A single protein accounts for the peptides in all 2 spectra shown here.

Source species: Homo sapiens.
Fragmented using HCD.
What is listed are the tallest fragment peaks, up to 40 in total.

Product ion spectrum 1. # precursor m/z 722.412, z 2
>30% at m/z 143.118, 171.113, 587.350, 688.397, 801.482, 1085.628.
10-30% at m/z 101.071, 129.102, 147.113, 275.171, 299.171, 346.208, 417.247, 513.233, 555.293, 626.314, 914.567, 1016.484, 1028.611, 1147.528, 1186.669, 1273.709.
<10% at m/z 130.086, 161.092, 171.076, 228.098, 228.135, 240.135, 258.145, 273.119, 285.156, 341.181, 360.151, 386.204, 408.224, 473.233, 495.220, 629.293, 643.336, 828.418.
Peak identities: 147.113 y1, 275.171 y3, 346.208 y4, 417.247 y5, 587.350 y7, 688.397 y8, 801.482 y9, 914.567 y10, 1028.611 y11, 1085.628 y12, 1186.669 y13, 1273.709 y14, 171.113 b2, 258.145 b3, 643.336 b7, 129.102 y1-H2O, 130.086 y1-NH3, 240.135 b3-H2O, 341.181 b4-H2O, 513.233 b6-NH3, 626.314 b7-NH3, 143.118 a2, 228.135 int. NL, 273.119 int. TGN, 285.156 int. GNL, 360.151 int. STGN, 386.204 int. TGNL
Candidate sequences:
* GISTGNLITGLAAGAK (99%)

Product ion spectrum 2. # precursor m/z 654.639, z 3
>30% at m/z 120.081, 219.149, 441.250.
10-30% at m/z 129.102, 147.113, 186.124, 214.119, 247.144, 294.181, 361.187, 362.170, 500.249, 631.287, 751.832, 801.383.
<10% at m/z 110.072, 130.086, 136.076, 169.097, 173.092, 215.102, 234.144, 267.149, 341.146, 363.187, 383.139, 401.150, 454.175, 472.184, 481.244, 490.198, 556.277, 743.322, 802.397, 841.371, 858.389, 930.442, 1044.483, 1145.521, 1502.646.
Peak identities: 147.113 y1, 234.144 y2, 363.187 y3, 500.249 y4, 631.287 y5, 801.383 y7, 930.442 y8, 1044.483 y9, 1145.521 y10, 1502.646 y13, 751.832 y13 2+, 858.389 y15 2+, 247.144 b2, 361.187 b3, 129.102 y1-H2O, 130.086 y1-NH3, 173.092 y3-H2O 2+, 743.322 y13-NH3 2+, 219.149 a2, 186.124 int. VN-CO, 214.119 int. VN, 110.072 imm(H), 120.081 imm(F)
Candidate sequences:
* FVNVNDQTNEGIMHESK (99%)

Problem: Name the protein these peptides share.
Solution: Carbamoyl-phosphate synthase [ammonia], mitochondrial (CPS1, P31327).

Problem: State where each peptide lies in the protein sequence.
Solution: GISTGNLITGLAAGAK (292-307), FVNVNDQTNEGIMHESK (353-369).

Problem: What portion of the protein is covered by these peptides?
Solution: 2% coverage, from 33 of 1500 residues.